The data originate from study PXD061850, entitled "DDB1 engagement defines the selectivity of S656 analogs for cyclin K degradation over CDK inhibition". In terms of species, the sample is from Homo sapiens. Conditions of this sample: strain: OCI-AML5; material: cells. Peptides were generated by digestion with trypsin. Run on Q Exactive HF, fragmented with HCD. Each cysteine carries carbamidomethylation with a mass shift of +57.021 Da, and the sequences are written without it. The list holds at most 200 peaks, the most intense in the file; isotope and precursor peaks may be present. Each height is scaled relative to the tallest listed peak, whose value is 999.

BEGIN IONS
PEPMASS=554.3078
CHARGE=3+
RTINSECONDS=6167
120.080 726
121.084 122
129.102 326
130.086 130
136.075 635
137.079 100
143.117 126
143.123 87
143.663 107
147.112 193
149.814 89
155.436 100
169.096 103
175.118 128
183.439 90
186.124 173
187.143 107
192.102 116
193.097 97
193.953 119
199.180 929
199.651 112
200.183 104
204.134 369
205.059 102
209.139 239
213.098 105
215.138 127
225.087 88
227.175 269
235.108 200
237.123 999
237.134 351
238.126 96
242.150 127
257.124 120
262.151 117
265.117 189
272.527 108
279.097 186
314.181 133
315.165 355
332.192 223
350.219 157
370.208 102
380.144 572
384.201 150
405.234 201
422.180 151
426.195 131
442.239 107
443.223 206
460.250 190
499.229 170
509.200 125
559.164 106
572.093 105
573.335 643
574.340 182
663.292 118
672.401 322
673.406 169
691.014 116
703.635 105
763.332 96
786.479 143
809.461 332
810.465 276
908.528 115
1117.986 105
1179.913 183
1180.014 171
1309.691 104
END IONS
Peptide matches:
1. ILTYDFVHVIQQGK: 99%
Chemical formula: C78H121N19O21
Calculated monoisotopic mass: 1659.8984 Da
Mass error: +1.9 ppm
Cleavages seen: 9 of 13
Protein: Phosphatidylinositol 4,5-bisphosphate 3-kinase catalytic subunit delta isoform (PIK3CD, O00329)
Peptide ends: one end was not made by the enzyme
Order not shown by the fragments: T3-F6
Marked peaks: imm(F) at 120.080 | imm(F) isotope at 121.084 | y1-H2O at 129.102 | y1-NH3 at 130.086 | imm(Y) at 136.075 | imm(Y) isotope at 137.079 | y1 at 147.112 | y2-H2O at 186.124 | LT-CO internal at 187.143 | a2 at 199.180 | a2 isotope at 200.183 | y2 at 204.134 | VH-CO internal at 209.139 | LT internal at 215.138 | b2 at 227.175 | TY-CO internal at 237.123 | VH internal at 237.134 | TY-CO internal isotope at 238.126 | IQ internal at 242.150 | QQ internal at 257.124 | TY internal at 265.117 | YD internal at 279.097 | y3-H2O at 314.181 | y3-NH3 at 315.165 | y3 at 332.192 | HVI internal at 350.219 | IQQ internal at 370.208 | TYD internal at 380.144 | FVH internal at 384.201 | y7 2+ at 405.234 | y4-H2O at 442.239 | y4-NH3 at 443.223 | y4 at 460.250 | DFVH internal at 499.229 | y5 at 573.335 | y5 isotope at 574.340 | y6 at 672.401 | y6 isotope at 673.406 | y7 at 809.461 | y7 isotope at 810.465 | y8 at 908.528